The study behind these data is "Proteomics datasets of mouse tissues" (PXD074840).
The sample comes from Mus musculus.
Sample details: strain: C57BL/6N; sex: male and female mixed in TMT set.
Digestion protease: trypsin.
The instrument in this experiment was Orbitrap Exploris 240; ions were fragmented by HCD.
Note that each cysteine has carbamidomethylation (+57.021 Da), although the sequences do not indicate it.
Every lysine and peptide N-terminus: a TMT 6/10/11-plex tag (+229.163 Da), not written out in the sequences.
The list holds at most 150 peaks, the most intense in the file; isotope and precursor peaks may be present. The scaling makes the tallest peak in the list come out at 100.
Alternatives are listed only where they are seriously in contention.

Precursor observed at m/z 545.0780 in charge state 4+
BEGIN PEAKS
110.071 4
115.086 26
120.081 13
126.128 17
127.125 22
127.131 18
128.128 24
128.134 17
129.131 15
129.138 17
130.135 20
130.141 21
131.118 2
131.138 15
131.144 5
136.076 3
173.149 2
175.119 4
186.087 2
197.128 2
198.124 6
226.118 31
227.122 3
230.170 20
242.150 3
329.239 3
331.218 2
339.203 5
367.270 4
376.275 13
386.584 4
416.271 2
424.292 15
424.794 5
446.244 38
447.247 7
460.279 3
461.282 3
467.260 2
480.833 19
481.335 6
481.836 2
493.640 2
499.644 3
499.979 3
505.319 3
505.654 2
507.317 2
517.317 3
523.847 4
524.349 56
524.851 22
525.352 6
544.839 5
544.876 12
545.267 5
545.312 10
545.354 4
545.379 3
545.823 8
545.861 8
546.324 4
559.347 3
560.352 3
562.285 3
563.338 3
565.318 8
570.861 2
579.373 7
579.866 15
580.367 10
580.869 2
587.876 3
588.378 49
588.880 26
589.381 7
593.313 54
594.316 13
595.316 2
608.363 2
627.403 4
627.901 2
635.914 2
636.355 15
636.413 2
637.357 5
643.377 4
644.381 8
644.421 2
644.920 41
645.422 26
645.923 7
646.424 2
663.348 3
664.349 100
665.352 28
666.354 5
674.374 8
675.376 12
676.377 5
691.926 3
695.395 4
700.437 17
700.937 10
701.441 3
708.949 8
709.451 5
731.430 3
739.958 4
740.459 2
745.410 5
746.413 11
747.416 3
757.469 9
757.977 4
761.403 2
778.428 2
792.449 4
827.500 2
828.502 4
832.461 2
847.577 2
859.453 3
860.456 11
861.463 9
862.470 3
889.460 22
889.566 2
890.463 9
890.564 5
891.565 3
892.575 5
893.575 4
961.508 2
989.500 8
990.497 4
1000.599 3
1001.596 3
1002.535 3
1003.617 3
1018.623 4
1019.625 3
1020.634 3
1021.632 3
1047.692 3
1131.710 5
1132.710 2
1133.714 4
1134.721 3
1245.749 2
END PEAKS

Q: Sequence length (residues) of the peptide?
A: The peptide is 13 residues long.

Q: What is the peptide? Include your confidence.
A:
1) TDFAPQLQSLNKK, high

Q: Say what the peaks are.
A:
120.081 imm F
126.128 reporter ion
127.125 reporter ion
127.131 reporter ion
128.128 reporter ion
128.134 reporter ion
129.131 reporter ion
129.138 reporter ion
130.135 reporter ion
130.141 reporter ion
131.138 reporter ion
131.144 reporter ion
198.124 internal-PQ-CO
226.118 internal-PQ
227.122 internal-PQ isotope
230.170 cleaved tag
242.150 internal-QL
331.218 b1
339.203 internal-PQL
367.270 y2++
376.275 y1
424.292 y3++
424.794 y3++ isotope
446.244 b2
447.247 b2 isotope
467.260 internal-PQLQ
480.833 y4++
481.335 y4++ isotope
481.836 y4++ 2nd isotope
505.319 y9+++
505.654 y9+++ isotope
524.349 y5++
524.851 y5++ isotope
525.352 y5++ 2nd isotope
565.318 a3
579.373 y6-H2O++
579.866 y6-NH3++
580.367 y6-NH3++ isotope
580.869 y6-NH3++ 2nd isotope
588.378 y6++
588.880 y6++ isotope
589.381 y6++ 2nd isotope
593.313 b3
594.316 b3 isotope
595.316 b3 2nd isotope
635.914 y7-H2O++
636.355 a4
636.413 y7-NH3++
637.357 a4 isotope
644.920 y7++
645.422 y7++ isotope
645.923 y7++ 2nd isotope
646.424 y7++ 3rd isotope
664.349 b4
665.352 b4 isotope
666.354 b4 2nd isotope
700.437 y8-NH3++
700.937 y8-NH3++ isotope
701.441 y8-NH3++ 2nd isotope
708.949 y8++
709.451 y8++ isotope
757.469 y9++
757.977 y9++ isotope
761.403 b5
847.577 y3
861.463 a6
862.470 a6 isotope
889.460 b6
890.463 b6 isotope
1002.535 b7
1047.692 y5

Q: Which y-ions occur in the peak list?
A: y1, y2, y3, y4, y5, y6, y7, y8 and y9.

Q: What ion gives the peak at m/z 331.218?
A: The m/z 331.218 peak is b1, meaning the first residue (T), charge 1+.

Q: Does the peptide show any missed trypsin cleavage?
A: The number of missed sites is 1: after K12.

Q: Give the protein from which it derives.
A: Serine hydrolase BPHL (Bphl, Q8R164), residues 75 to 87.